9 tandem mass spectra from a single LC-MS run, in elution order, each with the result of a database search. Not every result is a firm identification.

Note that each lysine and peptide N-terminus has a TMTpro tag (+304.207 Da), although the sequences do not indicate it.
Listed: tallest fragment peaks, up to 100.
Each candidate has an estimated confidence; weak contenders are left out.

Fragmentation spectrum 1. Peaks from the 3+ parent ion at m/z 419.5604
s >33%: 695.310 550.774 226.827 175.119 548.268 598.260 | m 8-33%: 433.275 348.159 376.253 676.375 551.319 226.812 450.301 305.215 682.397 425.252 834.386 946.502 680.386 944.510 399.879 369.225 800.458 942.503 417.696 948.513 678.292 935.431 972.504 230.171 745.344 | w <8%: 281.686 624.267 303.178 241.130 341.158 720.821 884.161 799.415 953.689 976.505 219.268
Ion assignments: -
Best hit: not identified

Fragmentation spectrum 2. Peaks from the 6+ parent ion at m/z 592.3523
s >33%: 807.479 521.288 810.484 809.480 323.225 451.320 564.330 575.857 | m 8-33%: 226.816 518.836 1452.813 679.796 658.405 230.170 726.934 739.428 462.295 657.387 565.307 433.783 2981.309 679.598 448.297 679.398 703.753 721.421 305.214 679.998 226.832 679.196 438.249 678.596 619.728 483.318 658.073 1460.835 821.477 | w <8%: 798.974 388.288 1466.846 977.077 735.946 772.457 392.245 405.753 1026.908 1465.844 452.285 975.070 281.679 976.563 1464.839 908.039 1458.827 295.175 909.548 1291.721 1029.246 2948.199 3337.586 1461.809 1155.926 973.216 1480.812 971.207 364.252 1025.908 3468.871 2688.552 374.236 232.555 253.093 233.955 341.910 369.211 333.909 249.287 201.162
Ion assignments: -
Best hit: no confident match

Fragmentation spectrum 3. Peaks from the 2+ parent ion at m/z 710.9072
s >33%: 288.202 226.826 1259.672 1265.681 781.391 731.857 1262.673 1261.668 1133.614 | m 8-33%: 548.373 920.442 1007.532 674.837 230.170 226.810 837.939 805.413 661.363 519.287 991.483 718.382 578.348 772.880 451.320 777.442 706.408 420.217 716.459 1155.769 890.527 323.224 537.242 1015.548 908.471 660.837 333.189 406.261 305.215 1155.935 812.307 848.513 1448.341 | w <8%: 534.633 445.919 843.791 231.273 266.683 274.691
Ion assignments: 288.20 [y2], 1133.61 [b8], 578.35 [b3], 777.44 [b5], 706.41 [b4], 890.53 [b6], 1015.55 [y9], 406.26 [b1], 305.22 [intact tag]
Best hit: TATQAIQDLR
Probability correct: 80%

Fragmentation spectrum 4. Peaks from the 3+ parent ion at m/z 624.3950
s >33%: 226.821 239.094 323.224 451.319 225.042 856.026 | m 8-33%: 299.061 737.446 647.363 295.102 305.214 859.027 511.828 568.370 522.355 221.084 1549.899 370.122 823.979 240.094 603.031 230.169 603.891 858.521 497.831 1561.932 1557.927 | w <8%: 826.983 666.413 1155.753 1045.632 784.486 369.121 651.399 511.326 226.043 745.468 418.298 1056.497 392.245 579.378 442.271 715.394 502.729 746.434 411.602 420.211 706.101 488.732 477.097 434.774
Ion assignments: -
Best hit: not identified

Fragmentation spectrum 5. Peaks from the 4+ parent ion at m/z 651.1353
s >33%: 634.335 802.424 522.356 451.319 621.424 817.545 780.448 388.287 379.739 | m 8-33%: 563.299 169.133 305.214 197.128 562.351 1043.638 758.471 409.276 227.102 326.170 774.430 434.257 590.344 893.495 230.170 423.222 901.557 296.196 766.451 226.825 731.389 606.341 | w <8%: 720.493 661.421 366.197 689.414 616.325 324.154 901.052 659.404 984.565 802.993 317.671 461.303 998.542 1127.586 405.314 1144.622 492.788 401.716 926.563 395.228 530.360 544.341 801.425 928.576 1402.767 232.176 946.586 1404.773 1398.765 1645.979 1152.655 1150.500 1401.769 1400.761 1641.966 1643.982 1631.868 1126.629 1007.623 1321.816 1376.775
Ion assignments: -
Best hit: no reliable match

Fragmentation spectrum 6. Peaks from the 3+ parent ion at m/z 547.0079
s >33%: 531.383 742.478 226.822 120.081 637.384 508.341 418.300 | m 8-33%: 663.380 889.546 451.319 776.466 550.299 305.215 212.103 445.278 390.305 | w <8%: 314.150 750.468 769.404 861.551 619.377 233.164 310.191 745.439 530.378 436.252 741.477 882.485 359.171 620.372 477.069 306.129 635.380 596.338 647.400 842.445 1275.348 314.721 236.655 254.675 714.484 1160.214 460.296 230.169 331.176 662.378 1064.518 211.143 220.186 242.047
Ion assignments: 531.38 [b2], 742.48 [b4], 120.08 [imm F], 637.38 [y3], 508.34 [y2], 418.30 [b1], 889.55 [b5], 451.32 [y1], 305.22 [intact tag], 212.10 [PN internal], 390.31 [a1], 750.47 [y4], 861.55 [a5], 619.38 [y3-H2O], 310.19 [y3-H2O 2+], 359.17 [PNF internal], 254.68 [y2 2+], 714.48 [a4], 211.14 [LP internal]
Best hit: LLPNFLEGK
Probability correct: 98%
Modified residues: only the fixed ones; Chemical formula: C65[13C]14H129N13[15N]4O19; Protein: Fido domain-containing protein (Bd2033, Q6MLH7); Taxon: Bdellovibrio bacteriovorus; Order taken from the database: P3-N4

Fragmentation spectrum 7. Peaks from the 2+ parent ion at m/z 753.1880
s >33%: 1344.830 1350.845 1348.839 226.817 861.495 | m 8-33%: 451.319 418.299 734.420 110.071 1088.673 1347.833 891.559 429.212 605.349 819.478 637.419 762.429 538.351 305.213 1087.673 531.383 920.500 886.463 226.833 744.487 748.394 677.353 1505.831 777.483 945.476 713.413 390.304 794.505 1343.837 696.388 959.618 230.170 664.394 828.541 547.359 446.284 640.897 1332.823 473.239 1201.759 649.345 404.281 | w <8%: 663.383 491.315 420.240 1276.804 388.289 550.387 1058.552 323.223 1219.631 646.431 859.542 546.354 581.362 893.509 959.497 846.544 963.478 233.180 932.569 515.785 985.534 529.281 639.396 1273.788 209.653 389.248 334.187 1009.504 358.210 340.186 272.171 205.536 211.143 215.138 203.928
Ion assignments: -
Best hit: no peptide assigned

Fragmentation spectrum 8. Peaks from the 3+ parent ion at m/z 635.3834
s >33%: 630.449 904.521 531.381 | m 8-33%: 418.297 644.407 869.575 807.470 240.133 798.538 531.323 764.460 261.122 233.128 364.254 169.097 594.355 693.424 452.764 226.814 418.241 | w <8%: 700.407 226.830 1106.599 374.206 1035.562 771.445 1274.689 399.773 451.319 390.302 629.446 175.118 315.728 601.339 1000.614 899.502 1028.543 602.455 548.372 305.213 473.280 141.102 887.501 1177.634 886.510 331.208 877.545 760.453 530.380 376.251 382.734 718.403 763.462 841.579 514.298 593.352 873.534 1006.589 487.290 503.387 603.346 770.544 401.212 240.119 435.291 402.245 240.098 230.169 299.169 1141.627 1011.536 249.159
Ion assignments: 630.45 [b3], 904.52 [y8], 531.38 [b2], 418.30 [b1], 644.41 [y6], 869.58 [b6], 807.47 [y7], 240.13 [PAA internal], 798.54 [b5], 531.32 [y5], 261.12 [PY internal], 233.13 [PY-CO internal], 169.10 [PA internal], 452.76 [y8 2+], 418.24 [y4], 1106.60 [y10], 374.21 [PYI internal], 1035.56 [y9], 1274.69 [y12], 390.30 [a1], 175.12 [y1], 1000.61 [b7], 602.46 [a3], 305.21 [intact tag], 141.10 [PA-CO internal], 887.50 [y8-NH3], 1177.63 [y11], 886.51 [y8-H2O], 331.21 [y3], 841.58 [a6], 514.30 [y5-NH3], 487.29 [PYIL internal], 503.39 [a2], 770.54 [a5], 401.21 [y4-NH3]
Best hit: IIVPAAMPYILSGVR
Probability correct: 99%
Modified residues: only the fixed ones; Chemical formula: C83[13C]7H151N19[15N]2O21S; Protein: ABC transporter, permease component (ssuC, Q6MJM4); Taxon: Bdellovibrio bacteriovorus; Order taken from the database: G13-V14

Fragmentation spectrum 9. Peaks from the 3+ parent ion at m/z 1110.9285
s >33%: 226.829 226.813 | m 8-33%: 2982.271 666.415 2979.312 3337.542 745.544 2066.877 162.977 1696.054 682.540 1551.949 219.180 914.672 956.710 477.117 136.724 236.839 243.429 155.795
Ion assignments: -
Best hit: not identified

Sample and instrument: The sample was prepared from Bdellovibrio bacteriovorus HD100. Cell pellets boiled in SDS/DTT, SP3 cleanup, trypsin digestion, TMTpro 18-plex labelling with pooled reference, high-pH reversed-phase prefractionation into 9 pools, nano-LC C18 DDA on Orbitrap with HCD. Recorded for this sample: strain: HD100 and K-12 MG1655; material: cell pellet; genotype: wild type; medium: Ca/HEPES buffer. Cleaved with trypsin. Acquisition was done on Orbitrap Fusion Lumos.